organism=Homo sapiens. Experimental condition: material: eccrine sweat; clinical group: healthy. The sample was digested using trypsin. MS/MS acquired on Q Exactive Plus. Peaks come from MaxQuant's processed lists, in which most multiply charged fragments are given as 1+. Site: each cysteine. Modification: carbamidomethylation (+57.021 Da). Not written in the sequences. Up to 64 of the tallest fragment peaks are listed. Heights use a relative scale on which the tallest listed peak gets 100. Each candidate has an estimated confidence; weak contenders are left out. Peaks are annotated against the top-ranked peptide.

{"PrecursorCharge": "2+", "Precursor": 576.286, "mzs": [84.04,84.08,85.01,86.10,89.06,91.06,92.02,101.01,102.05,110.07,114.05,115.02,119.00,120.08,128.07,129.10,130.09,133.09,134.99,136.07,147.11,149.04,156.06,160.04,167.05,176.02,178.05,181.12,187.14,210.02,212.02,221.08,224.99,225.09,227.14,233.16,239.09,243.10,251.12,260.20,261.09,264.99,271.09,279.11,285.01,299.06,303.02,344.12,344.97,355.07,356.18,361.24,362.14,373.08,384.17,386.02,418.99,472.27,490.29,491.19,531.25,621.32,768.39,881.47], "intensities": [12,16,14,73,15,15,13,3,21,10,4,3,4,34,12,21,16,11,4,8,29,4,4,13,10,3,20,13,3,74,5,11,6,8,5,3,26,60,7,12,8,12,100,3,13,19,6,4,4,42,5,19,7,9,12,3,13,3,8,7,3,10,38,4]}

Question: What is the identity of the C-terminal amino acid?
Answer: It is lysine (K).

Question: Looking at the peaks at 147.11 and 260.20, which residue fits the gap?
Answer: Observed 113.09, residue mass 113.08, matched to leucine or isoleucine (L/I).

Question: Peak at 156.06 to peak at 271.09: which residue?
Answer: Subtraction gives 115.03, which matches the residue mass of aspartate (D) (115.03).

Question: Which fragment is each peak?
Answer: 84.04: E-H2O immonium | 84.08: K-NH3 immonium | 86.10: L/I immonium | 102.05: E immonium | 120.08: F immonium | 128.07: a1 | 129.10: y1-H2O | 130.09: y1-NH3 | 147.11: y1 | 156.06: b1 | 243.10: a2 | 251.12: int FM-CO | 260.20: y2 | 261.09: int ME | 271.09: b2 | 279.11: int FM | 344.12: int MET-H2O | 356.18: a3 | 361.24: y3 | 362.14: int MET | 384.17: b3 | 472.27: y4-H2O | 490.29: y4 | 531.25: b4 | 621.32: y5 | 768.39: y6 | 881.47: y7

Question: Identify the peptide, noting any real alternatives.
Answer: [Delta:H(2)C(2)]-EDIFMETLK
Certainty: 0.90